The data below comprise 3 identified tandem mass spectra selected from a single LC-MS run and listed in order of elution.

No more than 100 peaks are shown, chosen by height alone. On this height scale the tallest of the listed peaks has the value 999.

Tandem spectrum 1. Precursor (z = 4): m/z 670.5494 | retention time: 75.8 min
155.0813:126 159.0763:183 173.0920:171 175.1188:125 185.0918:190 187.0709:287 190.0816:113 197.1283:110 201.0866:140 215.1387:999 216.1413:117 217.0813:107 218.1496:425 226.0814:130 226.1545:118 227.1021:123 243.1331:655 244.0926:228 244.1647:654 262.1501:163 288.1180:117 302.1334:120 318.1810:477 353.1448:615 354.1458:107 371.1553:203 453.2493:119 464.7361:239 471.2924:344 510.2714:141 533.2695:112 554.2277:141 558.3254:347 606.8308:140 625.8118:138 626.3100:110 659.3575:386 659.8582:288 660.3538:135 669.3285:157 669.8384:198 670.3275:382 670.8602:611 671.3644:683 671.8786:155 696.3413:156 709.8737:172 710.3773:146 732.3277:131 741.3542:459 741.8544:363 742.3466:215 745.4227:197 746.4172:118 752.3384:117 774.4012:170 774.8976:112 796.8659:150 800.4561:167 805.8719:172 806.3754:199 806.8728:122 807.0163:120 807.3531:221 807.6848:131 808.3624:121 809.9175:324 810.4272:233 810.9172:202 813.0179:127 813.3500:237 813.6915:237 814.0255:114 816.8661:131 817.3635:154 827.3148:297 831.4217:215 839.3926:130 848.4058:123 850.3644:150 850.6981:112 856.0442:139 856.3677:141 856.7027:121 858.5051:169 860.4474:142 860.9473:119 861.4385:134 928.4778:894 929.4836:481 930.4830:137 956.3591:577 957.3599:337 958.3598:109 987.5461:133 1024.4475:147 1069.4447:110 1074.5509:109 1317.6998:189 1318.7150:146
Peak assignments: 215.1387 a2+, 216.1413 a2+ M+1, 218.1496 y2+, 243.1331 b2+, 371.1553 PGTD internal, 464.7361 y10++, 471.2924 y5+, 533.2695 y11++, 558.3254 y6+, 625.8118 y13++, 626.3100 y13++ M+1, 741.3542 y16++, 741.8544 y16++ M+1, 774.4012 y8+, 796.8659 y17-H2O++, 805.8719 y17++, 806.3754 y17++ M+1, 806.8728 y17++ M+2, 813.0179 y24+++, 813.3500 y24+++ M+1, 813.6915 y24+++ M+2, 814.0255 y24+++ M+3, 827.3148 b7+, 831.4217 y9+, 856.0442 y25+++, 928.4778 y10+, 929.4836 y10+ M+1, 930.4830 y10+ M+2, 956.3591 b8+, 957.3599 b8+ M+1, 958.3598 b8+ M+2, 1069.4447 b9+
Putative peptide: LEENFGDEIEGSSGQHPGTDSPGVAK with a sodium ion in place of a proton (+21.982 Da) (unlocalised)
Confidence: 90%
Alternatives: nothing close

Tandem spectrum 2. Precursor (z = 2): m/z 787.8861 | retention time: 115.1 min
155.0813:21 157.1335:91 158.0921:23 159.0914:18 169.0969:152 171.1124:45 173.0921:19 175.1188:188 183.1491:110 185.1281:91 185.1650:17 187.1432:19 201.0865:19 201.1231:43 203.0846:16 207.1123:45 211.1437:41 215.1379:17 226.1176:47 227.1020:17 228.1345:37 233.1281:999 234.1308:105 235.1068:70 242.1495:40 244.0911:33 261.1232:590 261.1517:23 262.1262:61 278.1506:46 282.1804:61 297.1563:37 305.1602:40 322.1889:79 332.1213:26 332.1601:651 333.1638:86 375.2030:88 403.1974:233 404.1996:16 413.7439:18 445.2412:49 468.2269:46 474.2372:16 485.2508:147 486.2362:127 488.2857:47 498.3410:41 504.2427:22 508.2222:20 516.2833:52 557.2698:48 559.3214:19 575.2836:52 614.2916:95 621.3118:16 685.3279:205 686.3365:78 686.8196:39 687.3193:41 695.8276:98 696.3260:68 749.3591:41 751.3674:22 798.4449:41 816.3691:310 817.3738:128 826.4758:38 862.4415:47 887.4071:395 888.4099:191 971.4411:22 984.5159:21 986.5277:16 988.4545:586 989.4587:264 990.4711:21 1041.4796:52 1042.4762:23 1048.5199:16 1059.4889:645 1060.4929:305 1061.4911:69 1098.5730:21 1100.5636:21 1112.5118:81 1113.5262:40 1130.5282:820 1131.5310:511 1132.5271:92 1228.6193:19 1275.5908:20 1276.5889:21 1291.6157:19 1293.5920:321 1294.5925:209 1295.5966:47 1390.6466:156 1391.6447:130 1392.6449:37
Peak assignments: 155.0813 AT-H2O internal, 157.1335 a2+, 158.0921 y1-NH3+, 169.0969 AP internal, 173.0921 AT internal, 175.1188 y1+, 185.1281 b2+, 201.0865 AE internal, 203.0846 AM internal, 207.1123 YA-CO internal, 233.1281 PY-CO internal, 234.1308 PY-CO internal M+1, 235.1068 YA internal, 261.1232 PY internal, 262.1262 PY internal M+1, 282.1804 b3+, 305.1602 y2-NH3+, 322.1889 y2+, 332.1601 APY internal, 333.1638 APY internal M+1, 403.1974 APYA internal, 404.1996 APYA internal M+1, 445.2412 b4+, 468.2269 y3-NH3+, 485.2508 y3+, 488.2857 a5+, 504.2427 PYAAT internal, 516.2833 b5+, 575.2836 PYAATA internal, 614.2916 y4+, 685.3279 y5+, 686.3365 y5+ M+1, 686.8196 y12-H2O++, 687.3193 y12-NH3++, 695.8276 y12++, 696.3260 y12++ M+1, 816.3691 y6+, 817.3738 y6+ M+1, 887.4071 y7+, 888.4099 y7+ M+1, 988.4545 y8+, 989.4587 y8+ M+1, 1041.4796 y9-H2O+, 1042.4762 y9-H2O+ M+1, 1059.4889 y9+, 1060.4929 y9+ M+1, 1061.4911 y9+ M+2, 1112.5118 y10-H2O+, 1130.5282 y10+, 1131.5310 y10+ M+1, 1132.5271 y10+ M+2, 1275.5908 y11-H2O+, 1276.5889 y11-H2O+ M+1, 1293.5920 y11+, 1294.5925 y11+ M+1, 1295.5966 y11+ M+2, 1390.6466 y12+, 1391.6447 y12+ M+1, 1392.6449 y12+ M+2
Putative peptide: LAPYAATAMAEYFR
Confidence: 99%
Alternatives: nothing close
Formula: C73H107N17O20S
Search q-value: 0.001
Peptide ends: one end was not made by the enzyme

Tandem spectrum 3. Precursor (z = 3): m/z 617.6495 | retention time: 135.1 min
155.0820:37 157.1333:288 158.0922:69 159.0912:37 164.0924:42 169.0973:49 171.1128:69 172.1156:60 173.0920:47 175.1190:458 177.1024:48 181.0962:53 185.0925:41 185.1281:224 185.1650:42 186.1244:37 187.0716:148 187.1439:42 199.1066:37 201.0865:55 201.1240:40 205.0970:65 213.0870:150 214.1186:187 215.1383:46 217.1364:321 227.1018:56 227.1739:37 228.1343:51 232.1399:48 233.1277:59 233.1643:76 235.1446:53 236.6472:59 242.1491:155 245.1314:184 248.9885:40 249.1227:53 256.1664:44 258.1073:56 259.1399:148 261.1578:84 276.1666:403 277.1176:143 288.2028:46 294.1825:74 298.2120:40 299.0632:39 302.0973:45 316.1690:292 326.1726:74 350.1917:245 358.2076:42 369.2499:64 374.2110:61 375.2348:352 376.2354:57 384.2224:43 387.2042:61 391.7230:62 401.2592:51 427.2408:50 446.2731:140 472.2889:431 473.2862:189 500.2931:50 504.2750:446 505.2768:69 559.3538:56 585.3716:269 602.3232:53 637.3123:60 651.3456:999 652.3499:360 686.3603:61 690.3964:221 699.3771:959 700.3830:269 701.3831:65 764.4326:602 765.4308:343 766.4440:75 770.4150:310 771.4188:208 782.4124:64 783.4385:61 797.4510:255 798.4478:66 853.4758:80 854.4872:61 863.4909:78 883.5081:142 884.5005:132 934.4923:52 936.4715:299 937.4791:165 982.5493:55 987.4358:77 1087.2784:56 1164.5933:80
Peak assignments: 158.0922 y1-NH3+, 175.1190 y1+, 217.1364 a2+, 242.1491 LAG internal, 245.1314 b2+, 256.1664 ALA internal, 258.1073 AGE internal, 259.1399 y2-NH3+, 276.1666 y2+, 298.2120 LAL internal, 302.0973 ADD internal, 316.1690 b3+, 326.1726 y5++, 358.2076 y3-NH3+, 369.2499 LALA internal, 374.2110 y6-NH3++, 375.2348 y3+, 376.2354 y3+ M+1, 500.2931 b5+, 504.2750 y4+, 505.2768 y4+ M+1, 651.3456 y5+, 652.3499 y5+ M+1, 686.3603 b7+, 764.4326 y6+, 765.4308 y6+ M+1, 863.4909 y7+, 987.4358 b10+, 1164.5933 y10+
Putative peptide: MLALAGEADDVLFEVTR with an M+1 precursor
Confidence: 99%
Alternatives: nothing close
Formula: C81H132N20O27S
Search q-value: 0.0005

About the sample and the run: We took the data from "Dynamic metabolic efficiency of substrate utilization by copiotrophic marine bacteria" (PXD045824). Species in the dataset: Alteromonas macleodii and Ruegeria pomeroyi DSS-3. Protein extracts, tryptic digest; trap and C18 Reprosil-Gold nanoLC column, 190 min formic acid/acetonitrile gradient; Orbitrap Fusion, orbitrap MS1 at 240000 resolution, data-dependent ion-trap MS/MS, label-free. Enzyme used for proteolysis: trypsin. Tandem mass spectra were obtained on Orbitrap Fusion.